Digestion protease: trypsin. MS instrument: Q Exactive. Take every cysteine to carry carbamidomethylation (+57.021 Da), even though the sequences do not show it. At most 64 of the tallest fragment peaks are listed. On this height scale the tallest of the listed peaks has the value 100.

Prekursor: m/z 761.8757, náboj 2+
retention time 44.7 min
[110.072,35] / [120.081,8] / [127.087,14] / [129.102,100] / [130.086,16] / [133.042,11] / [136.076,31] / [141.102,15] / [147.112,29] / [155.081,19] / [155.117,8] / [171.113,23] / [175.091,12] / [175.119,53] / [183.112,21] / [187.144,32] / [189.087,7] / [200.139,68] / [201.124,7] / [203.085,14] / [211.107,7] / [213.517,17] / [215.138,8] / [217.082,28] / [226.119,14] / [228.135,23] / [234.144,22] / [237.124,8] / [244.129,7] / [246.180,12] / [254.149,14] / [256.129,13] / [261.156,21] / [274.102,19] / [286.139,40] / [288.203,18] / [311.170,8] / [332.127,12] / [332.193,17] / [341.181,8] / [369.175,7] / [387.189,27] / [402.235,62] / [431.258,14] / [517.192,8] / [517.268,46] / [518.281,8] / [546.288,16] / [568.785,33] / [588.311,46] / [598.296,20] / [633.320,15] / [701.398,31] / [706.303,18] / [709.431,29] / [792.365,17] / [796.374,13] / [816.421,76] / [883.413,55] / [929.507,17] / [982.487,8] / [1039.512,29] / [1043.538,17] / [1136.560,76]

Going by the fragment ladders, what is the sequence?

The precursor m/z of 761.8757 at charge 2+ translates to a neutral mass of 1521.737 Da.

y ions, from the C-terminus, starting at water plus a proton (19.018):
y1 147.112: +128.094 = K
y2 261.156: +114.044 = N
y3 332.193: +71.037 = A
y4 431.258: +99.065 = V
y5 546.288: +115.030 = D
y6 633.320: +87.032 = S
y7 796.374: +163.054 = Y
y8 883.413: +87.039 = S
y9 982.487: +99.074 = V
y10 1039.512: +57.025 = G
y11 1136.560: +97.048 = P
Intact peptide (MH+) less the final y ion: 386.18 = an unresolved gap

Take a proton (1.007) as the start and read the b series from the N-terminus:
b2 171.113: +170.106 = possibly A + V, or G + L/I
b3 286.139: +115.026 = D
b4 387.189: +101.050 = T

Putting the steps together: <gap 170.106>DTPGVSYSDVANK. This is not a full sequence.

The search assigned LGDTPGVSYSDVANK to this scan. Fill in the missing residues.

170.106 = LG (calculated 170.106)
Total: 1521.731 Da calculated, 1521.737 Da from the precursor.

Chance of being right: 0.99
Marked peaks: 129.102 = y1-18, 1136.560 = y11, 883.413 = y8, 286.139 = b3, 568.785 = y11^2, 136.076 = Imm-Y, 147.112 = y1, 1039.512 = y10, 387.189 = b4, 171.113 = b2, 261.156 = y2, 274.102 = int(GDT), 332.193 = y3, 546.288 = y5, 130.086 = y1-17, 633.320 = y6, 254.149 = int(PGV), 431.258 = y4, 256.129 = int(TPG), 796.374 = y7, 982.487 = y9, 341.181 = int(PGVS), 244.129 = y2-17, 369.175 = b4-18